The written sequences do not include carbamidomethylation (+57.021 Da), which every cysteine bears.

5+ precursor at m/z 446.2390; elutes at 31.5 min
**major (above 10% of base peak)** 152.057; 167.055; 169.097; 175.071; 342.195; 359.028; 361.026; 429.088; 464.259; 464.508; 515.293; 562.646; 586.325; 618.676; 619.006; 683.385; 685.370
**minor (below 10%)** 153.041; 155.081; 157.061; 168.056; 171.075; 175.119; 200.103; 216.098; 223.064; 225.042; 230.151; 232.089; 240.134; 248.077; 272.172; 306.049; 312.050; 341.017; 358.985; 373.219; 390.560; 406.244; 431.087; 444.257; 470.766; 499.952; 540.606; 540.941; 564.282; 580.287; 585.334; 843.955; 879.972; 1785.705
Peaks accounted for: 157.061 b(2)-18, 175.071 b(2), 175.119 y(1), 200.103 int(GAA), 216.098 int(SGA), 232.089 b(3), 240.134 int(AAP), 272.172 y(2), 342.195 y(7)^2+, 373.219 y(3), 390.560 y(11)^3+, 406.244 y(8)^2+, 444.257 y(4), 470.766 y(9)^2+, 499.952 y(14)^3+, 515.293 y(5), 562.646 y(16)^3+, 580.287 b(13)^2+, 585.334 y(11)^2+, 586.325 y(6), 618.676 y(18)^3+, 619.006 y(18)^3+ isotope, 683.385 y(7), 685.370 y(13)^2+
Possible identities: {"SSGAAPASTKAETKEKPAAATPR": "99%"}
Modifications: none
Calculated monoisotopic mass: 2226.1604 Da
Error: -0.8 ppm
Explained intensity: 37%
Bonds covered: 17 of 22
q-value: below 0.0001
Protein match: GcrA cell cycle regulator (SPO0956, Q5LUU6)
Residues: 49-71
Taxon: Ruegeria pomeroyi
Measured neutral mass: 2226.159 Da

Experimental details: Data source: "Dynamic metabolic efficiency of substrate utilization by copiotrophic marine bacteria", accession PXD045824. Species in the dataset: Alteromonas macleodii and Ruegeria pomeroyi DSS-3. The sample: strain: DSS-3; material: cells; medium: glucose + acetate. Protein cleavage by trypsin. Acquisition was done on Orbitrap Fusion.